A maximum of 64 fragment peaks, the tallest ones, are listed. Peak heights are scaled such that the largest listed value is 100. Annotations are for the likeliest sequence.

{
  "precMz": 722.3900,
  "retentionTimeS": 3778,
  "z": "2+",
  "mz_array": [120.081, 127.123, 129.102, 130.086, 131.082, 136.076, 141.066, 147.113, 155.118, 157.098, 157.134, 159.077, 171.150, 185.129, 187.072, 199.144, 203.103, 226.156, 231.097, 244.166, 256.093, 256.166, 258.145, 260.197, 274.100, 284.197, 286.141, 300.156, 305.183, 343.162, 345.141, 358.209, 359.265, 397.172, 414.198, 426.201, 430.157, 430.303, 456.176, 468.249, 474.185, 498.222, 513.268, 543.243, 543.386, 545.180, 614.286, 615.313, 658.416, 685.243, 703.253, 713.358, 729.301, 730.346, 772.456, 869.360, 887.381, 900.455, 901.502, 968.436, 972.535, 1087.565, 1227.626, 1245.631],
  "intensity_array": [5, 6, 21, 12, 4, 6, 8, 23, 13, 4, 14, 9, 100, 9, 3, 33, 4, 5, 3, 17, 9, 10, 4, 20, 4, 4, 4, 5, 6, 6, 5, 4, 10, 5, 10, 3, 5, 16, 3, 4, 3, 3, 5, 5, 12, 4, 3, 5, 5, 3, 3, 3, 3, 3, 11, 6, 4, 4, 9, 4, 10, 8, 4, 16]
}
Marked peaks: {"y1 +K": 147.113, "y2 +L": 260.197, "y3 +V": 359.265, "y4 +A": 430.303, "y5 +L": 543.386, "y6 +D": 658.416, "y7 +N": 772.456, "y8 +E": 901.502, "y9 +A": 972.535, "y10 +D": 1087.565, "y12 +GT": 1245.631, "b2 +VV": 199.144, "b3 +G": 256.166, "y1-H2O": 129.102, "y1-NH3": 130.086, "y12-H2O": 1227.626, "a2": 171.150, "internal GT-CO": 131.082, "internal GT-H2O": 141.066, "internal VG": 157.098, "internal GT": 159.077, "internal DA": 187.072, "internal VGT": 258.145, "internal LAV": 284.197, "internal DLA": 300.156, "internal NDL": 343.162, "internal GTDA": 345.141, "internal NDLA": 414.198, "internal DAEN": 430.157}
Best match: VVGTDAENDLAVLK (prob. 99%)
Modifications: none
Molecular formula: C62H106N16O23
Share of listed intensity explained: 67%
Bonds covered: 12 of 13
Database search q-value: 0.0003
Taxon: Treponema denticola
Precursor neutral mass: 1442.765 Da
Stretches of unproven order: none
Probable second peptide in the scan: ALTEQGLDFYSAK (2+), giving b2 185.129, y3 305.183, y4 468.249, y5 615.313, y6 730.346

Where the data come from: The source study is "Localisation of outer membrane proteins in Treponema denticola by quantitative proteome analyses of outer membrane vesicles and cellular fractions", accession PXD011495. Species of origin: Treponema denticola ATCC 35405. SDS-PAGE for 6 min, in-gel trypsin digestion, Orbitrap (Q Exactive) LC-MS/MS, label-free quantification with MaxQuant. Sample details: strain: ATCC 35405. Proteolytic enzyme: trypsin. Fragmentation was carried out by HCD, with Q Exactive as the instrument.